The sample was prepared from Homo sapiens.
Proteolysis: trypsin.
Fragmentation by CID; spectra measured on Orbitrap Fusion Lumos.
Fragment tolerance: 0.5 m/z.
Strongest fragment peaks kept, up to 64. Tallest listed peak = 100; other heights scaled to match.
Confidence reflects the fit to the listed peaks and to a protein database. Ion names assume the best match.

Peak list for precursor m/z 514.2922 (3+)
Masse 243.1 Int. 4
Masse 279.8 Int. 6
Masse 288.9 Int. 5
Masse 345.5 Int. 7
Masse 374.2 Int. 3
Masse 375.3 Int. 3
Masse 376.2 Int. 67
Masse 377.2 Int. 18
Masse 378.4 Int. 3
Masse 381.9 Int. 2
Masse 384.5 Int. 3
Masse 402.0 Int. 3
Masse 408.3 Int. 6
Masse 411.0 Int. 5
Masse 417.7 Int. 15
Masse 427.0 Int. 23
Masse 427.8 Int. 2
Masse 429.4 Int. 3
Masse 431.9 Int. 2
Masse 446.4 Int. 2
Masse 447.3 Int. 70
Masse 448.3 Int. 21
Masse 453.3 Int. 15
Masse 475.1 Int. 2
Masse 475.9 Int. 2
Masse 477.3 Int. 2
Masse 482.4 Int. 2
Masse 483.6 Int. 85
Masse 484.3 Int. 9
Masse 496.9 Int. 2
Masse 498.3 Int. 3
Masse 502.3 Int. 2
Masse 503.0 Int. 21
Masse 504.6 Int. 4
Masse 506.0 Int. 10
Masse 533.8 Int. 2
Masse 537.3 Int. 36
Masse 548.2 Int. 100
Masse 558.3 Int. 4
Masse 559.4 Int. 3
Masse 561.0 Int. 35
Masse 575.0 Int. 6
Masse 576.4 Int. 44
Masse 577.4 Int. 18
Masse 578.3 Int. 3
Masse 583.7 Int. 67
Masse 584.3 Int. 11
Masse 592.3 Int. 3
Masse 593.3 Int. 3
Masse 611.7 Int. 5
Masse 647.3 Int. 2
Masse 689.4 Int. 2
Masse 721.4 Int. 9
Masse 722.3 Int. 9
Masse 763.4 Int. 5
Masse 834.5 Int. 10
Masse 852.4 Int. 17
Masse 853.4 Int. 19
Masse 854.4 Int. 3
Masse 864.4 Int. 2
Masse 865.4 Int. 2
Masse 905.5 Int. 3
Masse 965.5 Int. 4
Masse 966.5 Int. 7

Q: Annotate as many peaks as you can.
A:
- y1, 376.2
- y2, 447.3
- y3, 576.4
- y4, 689.4
- b5, 592.3
- b6, 721.4
- b7, 852.4
- b7++, 427.0
- b8, 965.5
- b8++, 483.6
- b9++, 548.2
- b10++, 583.7
- b7-H2O, 834.5
- b7-H2O++, 417.7
- y1 isotope, 377.2
- y2 isotope, 448.3
- y3 isotope, 577.4

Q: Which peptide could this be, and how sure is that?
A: {"HLDLIEMLEAK(tmt)": 0.99}

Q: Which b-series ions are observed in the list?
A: b5, b6, b7, b8, b9 and b10.